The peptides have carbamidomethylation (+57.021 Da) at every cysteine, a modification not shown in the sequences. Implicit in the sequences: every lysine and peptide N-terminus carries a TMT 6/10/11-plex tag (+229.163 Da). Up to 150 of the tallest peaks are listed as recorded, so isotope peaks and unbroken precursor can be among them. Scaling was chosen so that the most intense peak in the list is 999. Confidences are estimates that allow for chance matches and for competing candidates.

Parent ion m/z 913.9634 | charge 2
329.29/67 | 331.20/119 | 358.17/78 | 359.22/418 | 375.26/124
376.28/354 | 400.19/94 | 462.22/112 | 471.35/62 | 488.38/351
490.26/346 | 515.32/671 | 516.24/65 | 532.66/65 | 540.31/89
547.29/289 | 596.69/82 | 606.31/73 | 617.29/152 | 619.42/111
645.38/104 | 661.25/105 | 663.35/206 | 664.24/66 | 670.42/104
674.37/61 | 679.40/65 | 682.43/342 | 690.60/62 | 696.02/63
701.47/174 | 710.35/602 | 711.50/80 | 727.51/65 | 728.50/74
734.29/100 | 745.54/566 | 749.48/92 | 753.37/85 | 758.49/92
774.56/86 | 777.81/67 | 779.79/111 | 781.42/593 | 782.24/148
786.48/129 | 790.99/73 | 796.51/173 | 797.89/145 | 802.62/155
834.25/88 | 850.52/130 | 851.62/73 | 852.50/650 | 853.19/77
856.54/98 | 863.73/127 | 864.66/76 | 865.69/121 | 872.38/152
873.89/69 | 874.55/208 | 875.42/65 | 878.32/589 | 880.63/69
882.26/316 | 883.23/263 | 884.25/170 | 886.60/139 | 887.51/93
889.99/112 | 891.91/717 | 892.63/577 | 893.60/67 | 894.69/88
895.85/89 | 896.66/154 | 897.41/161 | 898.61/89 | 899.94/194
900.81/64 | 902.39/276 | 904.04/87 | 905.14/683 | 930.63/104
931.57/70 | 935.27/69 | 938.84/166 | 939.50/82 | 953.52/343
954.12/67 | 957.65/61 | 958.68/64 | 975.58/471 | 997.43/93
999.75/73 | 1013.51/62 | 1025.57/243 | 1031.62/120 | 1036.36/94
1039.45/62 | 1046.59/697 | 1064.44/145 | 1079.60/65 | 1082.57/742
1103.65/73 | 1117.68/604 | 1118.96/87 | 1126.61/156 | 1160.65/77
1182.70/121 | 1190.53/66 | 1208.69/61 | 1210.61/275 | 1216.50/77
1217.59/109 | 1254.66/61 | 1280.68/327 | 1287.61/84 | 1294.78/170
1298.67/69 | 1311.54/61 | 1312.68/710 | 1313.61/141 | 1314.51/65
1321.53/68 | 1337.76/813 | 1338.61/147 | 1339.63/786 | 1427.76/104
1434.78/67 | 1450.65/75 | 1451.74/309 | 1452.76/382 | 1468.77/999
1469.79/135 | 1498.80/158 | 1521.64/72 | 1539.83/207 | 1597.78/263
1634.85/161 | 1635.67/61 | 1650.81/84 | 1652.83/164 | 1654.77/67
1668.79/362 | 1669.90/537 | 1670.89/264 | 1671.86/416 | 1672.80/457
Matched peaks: y3 at 375.26, y4 at 488.38, y5 at 617.29, y6 at 745.54, y7 at 874.55, y8 at 975.58, y9 at 1046.59, y10 at 1117.68, y11 at 1280.68, y12 at 1337.76, y13 at 1468.77, b1 at 359.22, b2 at 490.26, b3 at 547.29, b4 at 710.35, b5 at 781.42, b6 at 852.50, b7 at 953.52, b8 at 1082.57, b9 at 1210.61, b10 at 1339.63, b11 at 1452.76, b12 at 1539.83, b13 at 1652.83, y4-NH3 at 471.35, y6-H2O at 727.51, y6-NH3 at 728.50, y7-H2O at 856.54, y8-H2O at 957.65, b11-H2O at 1434.78, b13-H2O at 1634.85, a1 at 331.20, a2 at 462.22, a4 at 682.43, a5 at 753.37, precursor-H2O++ at 905.14, b4 isotope at 711.50, b5 isotope at 782.24, y7 isotope at 875.42, y12 isotope at 1338.61, y13 isotope at 1469.79, b13-H2O isotope at 1635.67
Peptide matches:
#1 EMGYAATEQEISLR [very high, 99%]
Molecular formula: C75[13C]4H128N19[15N]O27S
Monoisotopic mass: 1825.9083 Da
Cleavages seen: 13 of 13
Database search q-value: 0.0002
Source protein: Butyrophilin subfamily 3 member A3 (BTN3A3, O00478)
Residues: 292-305
Residues the ladder does not order: none

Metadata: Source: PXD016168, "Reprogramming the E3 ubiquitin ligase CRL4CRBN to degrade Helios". organism=Homo sapiens. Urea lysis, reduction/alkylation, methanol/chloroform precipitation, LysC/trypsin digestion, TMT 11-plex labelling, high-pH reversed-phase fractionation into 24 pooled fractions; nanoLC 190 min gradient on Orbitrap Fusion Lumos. Sample details: run type: fraction series; strain: Jurkat; material: cells; health: T-cell acute lymphoblastic leukemia cell line; time: 4 hours; tmt channels: vehicle (DMSO) x3, ALV1 1 µM, ALV2 1 µM; fraction: 22. Proteins were subjected to digestion with trypsin. Setup: Orbitrap Fusion Lumos, CID. Low-resolution MS/MS; allow 0.5 m/z on fragment masses.